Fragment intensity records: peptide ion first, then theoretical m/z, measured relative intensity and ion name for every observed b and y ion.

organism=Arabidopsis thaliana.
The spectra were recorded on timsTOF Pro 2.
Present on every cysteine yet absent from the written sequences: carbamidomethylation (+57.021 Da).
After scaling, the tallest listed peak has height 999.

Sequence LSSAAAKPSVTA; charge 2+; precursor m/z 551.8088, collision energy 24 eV
474.256: 746 [y5]
602.351: 999 [y6]
629.362: 449 [b7]
673.388: 303 [y7]
744.425: 822 [y8]
815.462: 563 [y9]
902.494: 259 [y10]
912.515: 480 [b10]
989.526: 557 [y11]

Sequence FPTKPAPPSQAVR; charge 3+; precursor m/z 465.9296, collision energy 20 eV
377.714: 999 [y7^2+]
473.283: 347 [y4]
525.806: 468 [y10^2+]
560.315: 699 [y5]
576.330: 515 [y11^2+]
624.857: 673 [y12^2+]
642.361: 321 [b6]
657.368: 594 [y6]
754.421: 189 [y7]
922.510: 279 [y9]

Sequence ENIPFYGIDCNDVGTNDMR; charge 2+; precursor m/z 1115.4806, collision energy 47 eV
244.093: 777 [b2]
306.159: 777 [y2]
693.298: 395 [y6]
764.361: 999 [b6]
792.367: 534 [y7]
907.394: 312 [y8]
1296.494: 437 [y11]
1466.600: 652 [y13]

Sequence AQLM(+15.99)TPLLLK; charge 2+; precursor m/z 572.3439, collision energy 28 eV
260.197: 999 [y2]
313.187: 899 [b3]
583.418: 647 [y5]
684.465: 518 [y6]
831.501: 668 [y7]
944.585: 395 [y8]

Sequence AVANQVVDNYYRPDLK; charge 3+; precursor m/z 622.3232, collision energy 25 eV
484.251: 235 [b5]
583.320: 170 [b6]
592.291: 259 [y9^2+]
628.378: 55 [y5]
641.825: 365 [y10^2+]
682.388: 142 [b7]
691.359: 305 [y11^2+]
697.347: 286 [b12^2+]
755.388: 509 [y12^2+]
812.410: 999 [y13^2+]
847.928: 363 [y14^2+]
1068.547: 269 [y8]
1183.574: 199 [y9]